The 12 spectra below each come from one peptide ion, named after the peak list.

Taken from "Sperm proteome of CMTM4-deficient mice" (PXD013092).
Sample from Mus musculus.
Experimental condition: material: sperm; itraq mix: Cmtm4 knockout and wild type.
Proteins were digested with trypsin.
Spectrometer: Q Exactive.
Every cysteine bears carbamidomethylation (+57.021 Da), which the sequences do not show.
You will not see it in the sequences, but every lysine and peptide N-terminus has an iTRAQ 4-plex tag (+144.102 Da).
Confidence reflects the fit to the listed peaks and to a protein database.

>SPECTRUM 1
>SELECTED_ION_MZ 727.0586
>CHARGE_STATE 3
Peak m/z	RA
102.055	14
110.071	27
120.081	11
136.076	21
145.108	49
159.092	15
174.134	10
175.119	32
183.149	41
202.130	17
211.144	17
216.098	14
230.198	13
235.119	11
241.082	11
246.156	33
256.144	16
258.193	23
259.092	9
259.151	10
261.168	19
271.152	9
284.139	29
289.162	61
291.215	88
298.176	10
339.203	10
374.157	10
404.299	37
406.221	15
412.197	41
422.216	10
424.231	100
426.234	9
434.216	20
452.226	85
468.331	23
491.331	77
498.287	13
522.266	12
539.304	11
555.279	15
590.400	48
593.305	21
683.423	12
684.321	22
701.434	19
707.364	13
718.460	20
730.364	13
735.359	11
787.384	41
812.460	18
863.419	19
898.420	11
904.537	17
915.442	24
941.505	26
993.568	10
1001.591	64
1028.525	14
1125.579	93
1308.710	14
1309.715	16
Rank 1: IPLSQEEIPLQGHAFEAR [99%]
Mass error: -0.7 ppm
Neutral mass: 2178.154 Da
Labelled peaks: imm. E at 102.055, imm. H at 110.071, imm. F at 120.081, intact tag at 145.108, y1 at 175.119, a1 at 230.198, y2 at 246.156, b1 at 258.193, internal-PLS at 298.176, internal-PLQ at 339.203, internal-PLSQ at 426.234, b3 at 468.331, y4 at 522.266, internal-PLSQE at 555.279, y5 at 593.305, b5 at 683.423, internal-PLSQEE at 684.321, y6 at 730.364, y7 at 787.384, b6 at 812.460, y8-NH3 at 898.420, y8 at 915.442, b7 at 941.505, y9 at 1028.525, y10 at 1125.579

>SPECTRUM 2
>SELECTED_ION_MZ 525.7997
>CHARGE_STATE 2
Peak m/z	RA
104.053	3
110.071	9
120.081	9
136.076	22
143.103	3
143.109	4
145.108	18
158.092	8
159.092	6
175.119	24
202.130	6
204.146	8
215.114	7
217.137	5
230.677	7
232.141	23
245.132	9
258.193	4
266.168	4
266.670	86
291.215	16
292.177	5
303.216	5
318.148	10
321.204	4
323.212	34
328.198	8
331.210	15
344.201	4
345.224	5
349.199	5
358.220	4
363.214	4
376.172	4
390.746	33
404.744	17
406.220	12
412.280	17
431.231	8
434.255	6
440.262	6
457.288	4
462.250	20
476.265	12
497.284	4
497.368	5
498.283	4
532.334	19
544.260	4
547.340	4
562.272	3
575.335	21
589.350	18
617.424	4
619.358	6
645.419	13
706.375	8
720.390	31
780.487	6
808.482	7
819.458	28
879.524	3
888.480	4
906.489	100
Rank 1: SVMLMLGR [99%]
Mass error: +0.1 ppm
Neutral mass: 1049.585 Da
Labelled peaks: imm. M at 104.053, intact tag at 145.108, y1-NH3 at 158.092, y1 at 175.119, a1 at 204.146, y2-NH3 at 215.114, b1 at 232.141, a2 at 303.216, y3-NH3 at 328.198, b2 at 331.210, internal-VML at 344.201, y3 at 345.224, internal-MLM at 376.172, a3 at 434.255, b3 at 462.250, y4 at 476.265, a4 at 547.340, b4 at 575.335, y5 at 589.350, b5 at 706.375, y6 at 720.390, b6 at 819.458

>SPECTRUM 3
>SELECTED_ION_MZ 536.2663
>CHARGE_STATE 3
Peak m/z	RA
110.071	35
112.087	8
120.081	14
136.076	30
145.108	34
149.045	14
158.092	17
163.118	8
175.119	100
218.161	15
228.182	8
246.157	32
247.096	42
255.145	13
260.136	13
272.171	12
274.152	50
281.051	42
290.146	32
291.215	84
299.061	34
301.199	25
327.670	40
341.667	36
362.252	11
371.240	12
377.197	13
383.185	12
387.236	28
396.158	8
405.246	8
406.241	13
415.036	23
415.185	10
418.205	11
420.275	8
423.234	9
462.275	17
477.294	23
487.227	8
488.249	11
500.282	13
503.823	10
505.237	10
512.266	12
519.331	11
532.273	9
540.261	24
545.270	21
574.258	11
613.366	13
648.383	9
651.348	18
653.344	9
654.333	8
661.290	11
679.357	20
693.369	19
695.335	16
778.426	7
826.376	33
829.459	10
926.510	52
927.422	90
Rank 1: DIDGHM[Oxidation]VCLDK [99%]
Mass error: +2.3 ppm
Neutral mass: 1605.777 Da
Labelled peaks: imm. H at 110.071, intact tag at 145.108, b1 at 260.136, y1 at 291.215, b5++ at 341.667, y2 at 406.241, b6++ at 415.185, b3 at 488.249, y3 at 519.331, b4 at 545.270, y4 at 679.357, y5 at 778.426

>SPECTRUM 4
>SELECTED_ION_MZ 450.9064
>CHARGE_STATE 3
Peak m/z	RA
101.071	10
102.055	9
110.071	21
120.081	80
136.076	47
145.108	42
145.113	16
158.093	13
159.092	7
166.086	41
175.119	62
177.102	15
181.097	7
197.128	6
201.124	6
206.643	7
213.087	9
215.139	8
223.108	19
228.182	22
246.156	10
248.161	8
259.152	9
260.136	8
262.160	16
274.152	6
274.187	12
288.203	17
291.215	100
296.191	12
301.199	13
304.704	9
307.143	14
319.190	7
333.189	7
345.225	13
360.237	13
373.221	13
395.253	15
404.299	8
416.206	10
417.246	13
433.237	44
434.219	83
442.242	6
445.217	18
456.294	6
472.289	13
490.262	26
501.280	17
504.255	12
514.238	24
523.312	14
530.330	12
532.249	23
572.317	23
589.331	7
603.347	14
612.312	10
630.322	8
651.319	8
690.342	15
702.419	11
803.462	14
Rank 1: VETTDMLELR [90%]
Mass error: -0.7 ppm
Neutral mass: 1349.697 Da
Labelled peaks: imm. E at 102.055, intact tag at 145.108, y1-NH3 at 158.093, y1 at 175.119, y2 at 288.203, a2 at 345.225, b2 at 373.221, y3 at 417.246, y4 at 530.330, b5 at 690.342

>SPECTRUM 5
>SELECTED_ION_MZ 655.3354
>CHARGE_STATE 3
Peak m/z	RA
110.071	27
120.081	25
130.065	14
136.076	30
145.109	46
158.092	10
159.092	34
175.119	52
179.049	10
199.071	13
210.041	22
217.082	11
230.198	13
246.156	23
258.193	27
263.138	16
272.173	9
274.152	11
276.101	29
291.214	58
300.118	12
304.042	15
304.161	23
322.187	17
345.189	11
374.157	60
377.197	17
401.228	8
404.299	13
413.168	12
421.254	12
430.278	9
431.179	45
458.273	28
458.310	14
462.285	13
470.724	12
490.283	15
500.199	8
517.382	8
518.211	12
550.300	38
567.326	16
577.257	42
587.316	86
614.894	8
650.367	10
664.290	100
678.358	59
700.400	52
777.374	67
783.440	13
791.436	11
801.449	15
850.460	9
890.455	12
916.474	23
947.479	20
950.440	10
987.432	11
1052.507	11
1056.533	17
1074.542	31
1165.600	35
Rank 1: EALELTDTGLLSGSEER [99%]
Mass error: -1.2 ppm
Neutral mass: 1962.984 Da
Labelled peaks: intact tag at 145.109, y1-NH3 at 158.092, y1 at 175.119, internal-TD-H2O at 199.071, internal-TD at 217.082, a1 at 246.156, b1 at 274.152, y2 at 304.161, b2 at 345.189, a3 at 430.278, b3 at 458.273, y5 at 577.257, b4 at 587.316, y6 at 664.290, b5 at 700.400, y7 at 777.374, b6-H2O at 783.440, b6 at 801.449, y8 at 890.455, b7 at 916.474, y9 at 947.479, b9-H2O at 1056.533, b9 at 1074.542

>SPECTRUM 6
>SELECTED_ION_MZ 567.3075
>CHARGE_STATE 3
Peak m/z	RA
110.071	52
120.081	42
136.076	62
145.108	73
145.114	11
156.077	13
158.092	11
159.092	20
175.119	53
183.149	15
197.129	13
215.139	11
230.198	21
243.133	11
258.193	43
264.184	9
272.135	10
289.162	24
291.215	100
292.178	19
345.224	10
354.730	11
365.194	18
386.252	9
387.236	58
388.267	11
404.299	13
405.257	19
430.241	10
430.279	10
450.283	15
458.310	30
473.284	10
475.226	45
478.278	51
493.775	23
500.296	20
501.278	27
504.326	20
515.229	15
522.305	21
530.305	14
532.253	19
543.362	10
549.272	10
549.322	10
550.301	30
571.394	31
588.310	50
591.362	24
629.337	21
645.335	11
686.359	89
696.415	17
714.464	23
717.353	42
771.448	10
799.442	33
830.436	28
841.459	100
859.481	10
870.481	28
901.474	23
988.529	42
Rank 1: LDGAQGLALEIGENR [99%]
Mass error: -0.9 ppm
Neutral mass: 1698.901 Da
Labelled peaks: intact tag at 145.108, y1-NH3 at 158.092, y1 at 175.119, a1 at 230.198, b1 at 258.193, y2-NH3 at 272.135, y2 at 289.162, a2 at 345.224, b3 at 430.241, a4 at 473.284, y4 at 475.226, b4 at 501.278, y5 at 588.310, b5 at 629.337, b6 at 686.359, y6 at 717.353, a7 at 771.448, b7 at 799.442, y7 at 830.436, b8 at 870.481, y8 at 901.474

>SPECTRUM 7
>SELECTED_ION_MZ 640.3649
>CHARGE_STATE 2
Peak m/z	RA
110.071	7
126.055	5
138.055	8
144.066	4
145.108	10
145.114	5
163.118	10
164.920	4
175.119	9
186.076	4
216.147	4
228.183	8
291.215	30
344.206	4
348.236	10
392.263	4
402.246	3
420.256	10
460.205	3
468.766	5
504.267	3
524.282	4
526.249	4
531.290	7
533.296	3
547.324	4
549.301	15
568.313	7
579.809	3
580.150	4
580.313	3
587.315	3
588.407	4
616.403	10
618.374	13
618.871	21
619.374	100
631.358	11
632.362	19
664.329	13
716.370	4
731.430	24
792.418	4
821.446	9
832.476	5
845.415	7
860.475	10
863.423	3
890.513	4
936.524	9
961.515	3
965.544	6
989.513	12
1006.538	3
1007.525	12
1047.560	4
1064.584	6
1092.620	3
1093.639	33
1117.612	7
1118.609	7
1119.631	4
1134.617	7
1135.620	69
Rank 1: AQKDEEK [99%]
Mass error: +0.6 ppm
Neutral mass: 1278.715 Da
Labelled peaks: intact tag at 145.108, b1 at 216.147, y1 at 291.215, b2 at 344.206, y2-H2O at 402.246, y2 at 420.256, y5++ at 468.766, y6-NH3++ at 524.282, y3-H2O at 531.290, y3 at 549.301, a3 at 588.407, b3 at 616.403, precursor-H2O++ at 631.358, y4 at 664.329, b4 at 731.430, a5 at 832.476, b5 at 860.475, y5 at 936.524, a6 at 961.515, b6 at 989.513, y6-NH3 at 1047.560, y6 at 1064.584

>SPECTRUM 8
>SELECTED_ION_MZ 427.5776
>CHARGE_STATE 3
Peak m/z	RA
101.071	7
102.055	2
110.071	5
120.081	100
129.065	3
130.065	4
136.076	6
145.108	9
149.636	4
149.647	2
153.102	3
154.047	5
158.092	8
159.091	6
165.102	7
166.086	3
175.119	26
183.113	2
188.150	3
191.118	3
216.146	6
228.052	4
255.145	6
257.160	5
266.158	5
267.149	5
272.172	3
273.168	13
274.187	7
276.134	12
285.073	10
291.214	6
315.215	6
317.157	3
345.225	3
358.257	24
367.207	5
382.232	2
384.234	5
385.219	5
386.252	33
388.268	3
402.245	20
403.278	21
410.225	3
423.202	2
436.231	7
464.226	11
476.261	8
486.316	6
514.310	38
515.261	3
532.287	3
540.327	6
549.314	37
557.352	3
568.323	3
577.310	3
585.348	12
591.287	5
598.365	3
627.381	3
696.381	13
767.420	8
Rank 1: AGLQAFFQVR [99%]
Mass error: -3.8 ppm
Neutral mass: 1279.711 Da
Labelled peaks: imm. Q at 101.071, imm. F at 120.081, intact tag at 145.108, y1-NH3 at 158.092, y1 at 175.119, a1 at 188.150, b1 at 216.146, y2-NH3 at 257.160, b2 at 273.168, y2 at 274.187, internal-FQ at 276.134, a3 at 358.257, y3-H2O at 384.234, y3-NH3 at 385.219, b3 at 386.252, y3 at 402.245, internal-FFQ at 423.202, a4 at 486.316, b4 at 514.310, y4-NH3 at 532.287, y4 at 549.314, a5 at 557.352, b5-NH3 at 568.323, b5 at 585.348, y5 at 696.381, y6 at 767.420

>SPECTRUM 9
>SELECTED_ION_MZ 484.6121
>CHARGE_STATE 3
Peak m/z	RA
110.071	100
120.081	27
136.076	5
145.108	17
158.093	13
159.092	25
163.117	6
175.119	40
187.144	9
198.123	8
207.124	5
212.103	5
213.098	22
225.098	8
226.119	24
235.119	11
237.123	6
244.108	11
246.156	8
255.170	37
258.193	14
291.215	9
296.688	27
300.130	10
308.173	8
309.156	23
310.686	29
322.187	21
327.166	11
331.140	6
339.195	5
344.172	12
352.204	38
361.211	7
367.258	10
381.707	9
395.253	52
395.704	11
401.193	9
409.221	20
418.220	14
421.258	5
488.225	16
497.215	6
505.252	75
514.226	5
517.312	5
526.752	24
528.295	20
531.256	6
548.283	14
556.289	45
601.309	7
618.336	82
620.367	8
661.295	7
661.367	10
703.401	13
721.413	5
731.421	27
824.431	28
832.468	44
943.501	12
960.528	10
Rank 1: IHPQTIISGWR [99%]
Mass error: -1.5 ppm
Neutral mass: 1450.814 Da
Labelled peaks: imm. H at 110.071, intact tag at 145.108, y1-NH3 at 158.093, imm. W at 159.092, y1 at 175.119, internal-PQ-CO at 198.123, internal-HP-CO at 207.124, internal-PQ at 226.119, internal-HP at 235.119, internal-GW at 244.108, b1 at 258.193, internal-PQT-H2O at 309.156, b4++ at 310.686, internal-PQT at 327.166, internal-SGW at 331.140, y2-NH3 at 344.172, b5-H2O++ at 352.204, b5++ at 361.211, a2 at 367.258, b2 at 395.253, y3-NH3 at 401.193, y3 at 418.220, y4-NH3 at 488.225, y4 at 505.252, y5-NH3 at 601.309, y5 at 618.336, b4 at 620.367, b5-H2O at 703.401, b5 at 721.413, y6 at 731.421, y7 at 832.468, y8-NH3 at 943.501, y8 at 960.528

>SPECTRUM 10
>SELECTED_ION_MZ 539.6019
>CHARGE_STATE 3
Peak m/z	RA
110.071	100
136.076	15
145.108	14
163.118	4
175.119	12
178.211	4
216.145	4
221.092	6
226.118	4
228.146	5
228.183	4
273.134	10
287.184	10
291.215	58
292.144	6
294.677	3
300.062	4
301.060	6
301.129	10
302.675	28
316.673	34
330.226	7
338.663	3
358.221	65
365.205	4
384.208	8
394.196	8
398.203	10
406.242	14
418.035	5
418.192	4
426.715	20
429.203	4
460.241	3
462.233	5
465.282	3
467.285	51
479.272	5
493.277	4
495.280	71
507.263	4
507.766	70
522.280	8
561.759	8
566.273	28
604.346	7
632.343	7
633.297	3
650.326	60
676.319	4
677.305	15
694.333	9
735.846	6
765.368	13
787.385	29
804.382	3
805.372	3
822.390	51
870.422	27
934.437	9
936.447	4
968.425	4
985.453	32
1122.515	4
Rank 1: AAAHHYGAQCDK [99%]
Mass error: +4.3 ppm
Neutral mass: 1615.784 Da
Labelled peaks: imm. H at 110.071, imm. Y at 136.076, intact tag at 145.108, b1 at 216.145, internal-YG at 221.092, internal-HY-CO at 273.134, b2 at 287.184, y1 at 291.215, internal-HY at 301.129, b5++ at 316.673, a3 at 330.226, y4-H2O++ at 338.663, b3 at 358.221, b6++ at 398.203, y2 at 406.242, b7++ at 426.715, b8++ at 462.233, a4 at 467.285, b4 at 495.280, y8++ at 561.759, y3 at 566.273, a5 at 604.346, b5 at 632.343, y4-H2O at 676.319, y4-NH3 at 677.305, y4 at 694.333, y5 at 765.368, y6-H2O at 804.382, y6 at 822.390, y7-NH3 at 968.425, y7 at 985.453, y8 at 1122.515

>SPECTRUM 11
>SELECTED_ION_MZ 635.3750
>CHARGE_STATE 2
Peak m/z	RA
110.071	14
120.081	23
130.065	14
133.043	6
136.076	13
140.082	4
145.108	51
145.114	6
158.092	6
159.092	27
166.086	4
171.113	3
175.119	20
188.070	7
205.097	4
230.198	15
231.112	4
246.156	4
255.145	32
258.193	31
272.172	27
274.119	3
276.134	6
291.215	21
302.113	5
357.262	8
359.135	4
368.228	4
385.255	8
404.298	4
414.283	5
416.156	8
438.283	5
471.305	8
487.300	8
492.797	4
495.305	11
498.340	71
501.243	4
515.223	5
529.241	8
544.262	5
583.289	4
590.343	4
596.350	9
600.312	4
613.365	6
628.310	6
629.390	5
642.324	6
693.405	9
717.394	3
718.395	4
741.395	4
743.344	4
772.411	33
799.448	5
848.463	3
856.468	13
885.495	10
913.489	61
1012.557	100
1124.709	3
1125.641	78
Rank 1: IVGGWDLLPR [99%]
Mass error: -0.7 ppm
Neutral mass: 1268.735 Da
Labelled peaks: intact tag at 145.108, y1-NH3 at 158.092, imm. W at 159.092, y1 at 175.119, a1 at 230.198, y2-NH3 at 255.145, b1 at 258.193, y2 at 272.172, internal-WD-CO at 274.119, internal-WD at 302.113, b2 at 357.262, internal-GWD at 359.135, y3-NH3 at 368.228, y3 at 385.255, b3 at 414.283, internal-GGWD at 416.156, b4 at 471.305, y4 at 498.340, y5 at 613.365, b6 at 772.411, y6 at 799.448, y7 at 856.468, b7 at 885.495, y8 at 913.489, y9 at 1012.557

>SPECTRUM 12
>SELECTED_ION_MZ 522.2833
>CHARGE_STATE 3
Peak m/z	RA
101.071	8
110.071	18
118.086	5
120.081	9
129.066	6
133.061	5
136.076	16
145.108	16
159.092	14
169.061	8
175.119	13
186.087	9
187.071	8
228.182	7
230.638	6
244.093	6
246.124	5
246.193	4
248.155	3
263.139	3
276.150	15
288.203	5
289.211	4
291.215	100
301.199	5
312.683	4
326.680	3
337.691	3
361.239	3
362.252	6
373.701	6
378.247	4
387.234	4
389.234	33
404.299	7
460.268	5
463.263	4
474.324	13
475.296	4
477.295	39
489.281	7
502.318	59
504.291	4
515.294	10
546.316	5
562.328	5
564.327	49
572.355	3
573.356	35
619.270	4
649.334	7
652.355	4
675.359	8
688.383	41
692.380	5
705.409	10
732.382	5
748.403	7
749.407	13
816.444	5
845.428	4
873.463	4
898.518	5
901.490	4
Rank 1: MLLADQGQSWK [99%]
Mass error: -2.7 ppm
Neutral mass: 1563.828 Da
Labelled peaks: imm. Q at 101.071, intact tag at 145.108, imm. W at 159.092, internal-QG at 186.087, internal-AD at 187.071, y2-NH3++ at 230.638, internal-DQ at 244.093, a1 at 248.155, b1 at 276.150, y1 at 291.215, y4-H2O++ at 337.691, a2 at 361.239, b2 at 389.234, y2-NH3 at 460.268, a3 at 474.324, y2 at 477.295, b3 at 502.318, y3-H2O at 546.316, y3 at 564.327, b4 at 573.356, y4-NH3 at 675.359, b5 at 688.383, y4 at 692.380, y5-NH3 at 732.382, y5 at 749.407, b6 at 816.444, b7 at 873.463